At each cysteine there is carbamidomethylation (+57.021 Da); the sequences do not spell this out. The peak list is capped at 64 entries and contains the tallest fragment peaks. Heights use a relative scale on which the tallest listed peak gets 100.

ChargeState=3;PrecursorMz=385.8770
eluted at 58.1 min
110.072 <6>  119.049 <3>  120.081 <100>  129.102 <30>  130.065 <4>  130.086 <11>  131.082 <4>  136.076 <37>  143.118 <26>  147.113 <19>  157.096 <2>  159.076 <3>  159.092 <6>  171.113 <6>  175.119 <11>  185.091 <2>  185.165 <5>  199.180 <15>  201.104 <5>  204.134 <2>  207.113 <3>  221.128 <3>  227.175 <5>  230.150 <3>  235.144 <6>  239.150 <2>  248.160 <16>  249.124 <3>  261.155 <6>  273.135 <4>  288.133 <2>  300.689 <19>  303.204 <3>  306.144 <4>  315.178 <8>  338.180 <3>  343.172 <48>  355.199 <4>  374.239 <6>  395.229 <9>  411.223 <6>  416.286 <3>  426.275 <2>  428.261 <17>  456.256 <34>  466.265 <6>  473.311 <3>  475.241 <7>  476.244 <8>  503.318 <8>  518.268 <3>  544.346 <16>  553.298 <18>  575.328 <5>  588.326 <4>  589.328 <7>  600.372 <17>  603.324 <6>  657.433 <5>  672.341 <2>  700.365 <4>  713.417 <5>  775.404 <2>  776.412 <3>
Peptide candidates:
- RGEIFSAFTK	0.99
Formula: C53H82N14O15 | Calculated monoisotopic mass: 1154.6084 Da | Mass error: +0.7 ppm | Order not fixed by the main ion series: R1-E3
Ion assignments: y1 at 147.113; y2 at 248.160; y3 at 395.229; y4 at 466.265; y5 at 553.298; y6 at 700.365; b3 at 343.172; b4 at 456.256; b5 at 603.324; y1-18 at 129.102; y1-17 at 130.086; y2-18 at 230.150; b6-18 at 672.341; a3 at 315.178; a4 at 428.261; a5 at 575.328; int. SA-28 at 131.082; int. SA at 159.076; int. FT-28 at 221.128; int. FT at 249.124; int. FSA-18 at 288.133; int. FSA at 306.144; Imm-F at 120.081

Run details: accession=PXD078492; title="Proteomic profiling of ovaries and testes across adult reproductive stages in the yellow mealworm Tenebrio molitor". The sample comes from Tenebrio molitor. The sample: material: ovary; time: 1 days post-eclosion. Protease for the digest: trypsin. MS instrument: Q Exactive HF | fragmentation: HCD.